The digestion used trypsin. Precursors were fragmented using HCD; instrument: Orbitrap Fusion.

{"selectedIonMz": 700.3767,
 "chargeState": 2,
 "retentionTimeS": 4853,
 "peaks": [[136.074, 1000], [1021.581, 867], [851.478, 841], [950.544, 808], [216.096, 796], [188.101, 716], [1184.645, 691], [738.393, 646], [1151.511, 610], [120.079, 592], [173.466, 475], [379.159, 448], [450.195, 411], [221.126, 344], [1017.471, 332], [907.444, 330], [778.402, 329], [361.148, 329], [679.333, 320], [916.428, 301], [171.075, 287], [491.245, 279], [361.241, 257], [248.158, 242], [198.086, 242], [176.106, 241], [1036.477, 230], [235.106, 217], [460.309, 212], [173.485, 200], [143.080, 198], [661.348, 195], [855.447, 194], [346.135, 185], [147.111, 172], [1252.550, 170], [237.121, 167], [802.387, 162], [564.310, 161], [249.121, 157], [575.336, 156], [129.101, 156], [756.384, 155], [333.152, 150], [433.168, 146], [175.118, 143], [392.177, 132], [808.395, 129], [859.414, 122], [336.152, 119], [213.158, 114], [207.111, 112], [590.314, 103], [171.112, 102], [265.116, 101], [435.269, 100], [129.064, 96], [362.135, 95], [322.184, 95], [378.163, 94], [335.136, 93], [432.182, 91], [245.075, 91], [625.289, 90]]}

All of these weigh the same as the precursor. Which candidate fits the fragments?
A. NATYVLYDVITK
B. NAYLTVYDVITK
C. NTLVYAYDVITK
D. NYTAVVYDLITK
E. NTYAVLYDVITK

Answer: E, NTYAVLYDVITK.

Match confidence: 99%
Explained peaks: 129.10: y1-H2O, 136.07: imm. Y, 147.11: y1, 171.11: internal-AV, 188.10: a2, 198.09: b2-H2O, 207.11: internal-YA-CO, 213.16: internal-VL, 216.10: b2, 235.11: internal-YA, 237.12: internal-TY-CO, 248.16: y2, 265.12: internal-TY, 336.15: internal-TYA, 361.15: b3-H2O, 361.24: y3, 362.14: b3-NH3, 378.16: internal-YDV, 379.16: b3, 392.18: internal-LYD, 432.18: b4-H2O, 433.17: b4-NH3, 450.20: b4, 460.31: y4, 491.25: internal-VLYD, 575.34: y5, 738.39: y6, 851.48: y7, 950.54: y8, 1021.58: y9, 1184.65: y10
Likely also present: EGTQQVLVLITGGPSQDEVK, charge 3, m/z 700.04; its peaks: 756.38: b7, 802.39: y7, 855.45: b8, 859.41: y8, 916.43: y9, 1017.47: y10